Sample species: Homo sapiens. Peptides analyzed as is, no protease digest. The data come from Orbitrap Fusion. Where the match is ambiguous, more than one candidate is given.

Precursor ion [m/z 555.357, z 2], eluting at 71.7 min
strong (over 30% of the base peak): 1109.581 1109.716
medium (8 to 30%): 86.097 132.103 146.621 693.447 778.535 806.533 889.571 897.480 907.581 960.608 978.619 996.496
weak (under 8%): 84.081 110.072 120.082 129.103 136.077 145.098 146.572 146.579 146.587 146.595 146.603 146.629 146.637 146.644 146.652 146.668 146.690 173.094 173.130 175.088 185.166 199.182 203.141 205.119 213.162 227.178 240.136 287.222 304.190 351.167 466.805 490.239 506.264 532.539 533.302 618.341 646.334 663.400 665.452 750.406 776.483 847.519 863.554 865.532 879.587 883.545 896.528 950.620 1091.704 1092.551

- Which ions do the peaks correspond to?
  y1 +L 132.10 | y2 +A 203.14 | y3 +T 304.19 | y9 883.55 | b2 +LL 227.18 | b7 693.45 | b8 +L 806.53 | b9 +T 907.58 | b10 +A 978.62 | y9-18 865.53 | b9-18 889.57 | b10-18 960.61 | a2 199.18 | a7 665.45 | a8 778.54 | a9 879.59 | a10 950.62 | precursor 1109.72 | int. PAA 240.14 | imm(L/I) 86.10

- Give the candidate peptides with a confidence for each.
  LLARPAALTAL, probability 99%

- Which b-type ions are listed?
  b2, b7, b8, b9 and b10.

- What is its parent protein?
  Thioredoxin domain-containing protein 5 (TXNDC5, Q8NBS9), residues 11 to 21.

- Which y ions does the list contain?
  y1, y2, y3 and y9.